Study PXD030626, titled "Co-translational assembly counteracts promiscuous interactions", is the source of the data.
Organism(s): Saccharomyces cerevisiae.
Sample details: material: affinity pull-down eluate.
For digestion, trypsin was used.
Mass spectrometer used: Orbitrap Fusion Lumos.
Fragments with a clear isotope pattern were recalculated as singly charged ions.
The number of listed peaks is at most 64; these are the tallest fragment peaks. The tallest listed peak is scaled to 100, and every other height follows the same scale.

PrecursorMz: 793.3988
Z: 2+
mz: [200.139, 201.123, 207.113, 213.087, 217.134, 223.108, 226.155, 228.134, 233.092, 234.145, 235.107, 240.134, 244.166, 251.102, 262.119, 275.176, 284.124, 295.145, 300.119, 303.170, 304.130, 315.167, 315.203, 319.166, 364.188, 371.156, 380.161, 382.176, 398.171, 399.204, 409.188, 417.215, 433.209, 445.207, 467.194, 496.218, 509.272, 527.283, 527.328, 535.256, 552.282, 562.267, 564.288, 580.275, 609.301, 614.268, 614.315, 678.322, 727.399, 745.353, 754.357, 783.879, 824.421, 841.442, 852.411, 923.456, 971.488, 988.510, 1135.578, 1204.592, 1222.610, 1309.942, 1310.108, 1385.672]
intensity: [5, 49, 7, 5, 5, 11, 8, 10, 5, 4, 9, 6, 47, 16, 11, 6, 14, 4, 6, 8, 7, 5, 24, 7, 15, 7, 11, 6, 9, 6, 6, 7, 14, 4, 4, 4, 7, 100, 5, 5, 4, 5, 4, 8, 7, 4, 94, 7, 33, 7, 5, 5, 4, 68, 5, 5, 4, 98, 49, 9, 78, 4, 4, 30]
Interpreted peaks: y2+ (244.166), y3+ (315.203), y5+ (527.283), y6+ (614.315), y7+ (727.399), y8+ (841.442), y9+ (988.510), y10+ (1135.578), y11+ (1222.610), y12+ (1385.672), b2+ (201.123), b3+ (364.188), b6+ (745.353), y2-H2O+ (226.155), y5-H2O+ (509.272), y8-NH3+ (824.421), y9-NH3+ (971.488), y11-H2O+ (1204.592), b4-H2O+ (433.209), b5-H2O+ (580.275), NI-CO internal (200.139), SF-CO internal (207.113), PD internal (213.087), YS-CO internal (223.108), NI internal (228.134), YS-H2O internal (233.092), SF internal (235.107), YS internal (251.102), FN internal (262.119), PDA internal (284.124), FF internal (295.145), SPD internal (300.119), NIS internal (315.167), SPDA internal (371.156), YSF-H2O internal (380.161), SFF internal (382.176), YSF internal (398.171), FFN internal (409.188), SFFN internal (496.218)
Suggested sequence: SLYSFFNISPDAPK
Estimated probability: 0.99
Modifications: none
Elemental formula: C75H108N16O22
Error: +0.4 ppm
Matched intensity: 87%
Cleavages seen: 10 of 13
Protein match: Mediator of RNA polymerase II transcription subunit 16 (SIN4, P32259)
Protein's organism: Saccharomyces cerevisiae